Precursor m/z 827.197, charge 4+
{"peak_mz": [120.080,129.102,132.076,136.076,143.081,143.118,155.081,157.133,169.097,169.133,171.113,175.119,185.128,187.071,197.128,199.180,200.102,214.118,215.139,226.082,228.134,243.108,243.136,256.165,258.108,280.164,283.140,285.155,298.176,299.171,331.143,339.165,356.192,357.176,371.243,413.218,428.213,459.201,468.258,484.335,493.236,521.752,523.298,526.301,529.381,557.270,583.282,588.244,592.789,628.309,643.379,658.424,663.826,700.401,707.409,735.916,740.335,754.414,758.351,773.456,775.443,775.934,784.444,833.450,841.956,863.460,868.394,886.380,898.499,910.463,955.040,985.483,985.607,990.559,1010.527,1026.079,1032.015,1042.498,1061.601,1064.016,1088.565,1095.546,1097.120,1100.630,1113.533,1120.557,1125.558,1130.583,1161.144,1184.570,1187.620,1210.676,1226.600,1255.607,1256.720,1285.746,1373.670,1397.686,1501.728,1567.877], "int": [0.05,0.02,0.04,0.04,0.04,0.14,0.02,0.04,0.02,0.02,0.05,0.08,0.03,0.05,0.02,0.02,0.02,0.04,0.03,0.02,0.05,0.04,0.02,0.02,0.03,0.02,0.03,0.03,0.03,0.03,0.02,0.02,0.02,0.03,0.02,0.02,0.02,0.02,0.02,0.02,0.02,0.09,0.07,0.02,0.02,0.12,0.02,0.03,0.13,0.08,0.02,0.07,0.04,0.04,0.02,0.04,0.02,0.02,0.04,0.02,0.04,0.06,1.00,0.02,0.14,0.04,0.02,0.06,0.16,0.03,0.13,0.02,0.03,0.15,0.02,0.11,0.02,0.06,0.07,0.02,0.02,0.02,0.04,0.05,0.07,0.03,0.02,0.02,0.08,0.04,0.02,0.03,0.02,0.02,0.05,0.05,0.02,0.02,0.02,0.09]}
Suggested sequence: GIGEAC[+57.0215]GLQVGAAAAAILDPGQGKDVLDEVIK[+14.0157]R
Match confidence: 0.85
Mods: carbamidomethylation on C6 and methylation on K32; Theoretical neutral mass: 3304.7449 Da; Intensity explained: 73%; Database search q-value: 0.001; Precursor neutral mass: 3304.759 Da
Ion assignments:
143.081 → int AA
143.118 → a2
155.081 → int PG
157.133 → int AI-CO
171.113 → b2
175.119 → y1
185.128 → int AI
187.071 → int GE
200.102 → int GAA
214.118 → int AAA
228.134 → b3
243.108 → int GQG
256.165 → int AAI
258.108 → int GEA
283.140 → int PGQ
285.155 → int QVG
299.171 → int GLQ
331.143 → int C[+57.0215]GL
339.165 → b4-H2O
356.192 → int QVGA
357.176 → b4
428.213 → b5
459.201 → int C[+57.0215]GLQ
468.258 → int PGQGK
523.298 → y14(3+)
529.381 → y4
583.282 → int PGQGKD
588.244 → b6
643.379 → y11(2+)
658.424 → y5
707.409 → y12(2+)
735.916 → y13(2+)
740.335 → b8-H2O
758.351 → b8
773.456 → y6
775.443 → y14-H2O(2+)
775.934 → y14-NH3(2+)
784.444 → y14(2+)
833.450 → y15-NH3(2+)
841.956 → y15(2+)
868.394 → b9-H2O
898.499 → y16(2+)
955.040 → y17(2+)
985.483 → b10
985.607 → y8
990.559 → y18(2+)
1026.079 → y19(2+)
1042.498 → b11
1061.601 → y20(2+)
1097.120 → y21(2+)
1100.630 → y9
1113.533 → b12
1161.144 → y23(2+)
1184.570 → b13
1210.676 → y24(2+)
1255.607 → b14
1285.746 → y11
1397.686 → b16
1567.877 → y14

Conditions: The sample: organism: Metallosphaera javensis and Candidatus Micrarchaeota ARM-1; material: whole cells; treatment: co-culture with symbiont ARM-1. Digestion protease: trypsin. Instrument and fragmentation method: Orbitrap Exploris 480, HCD.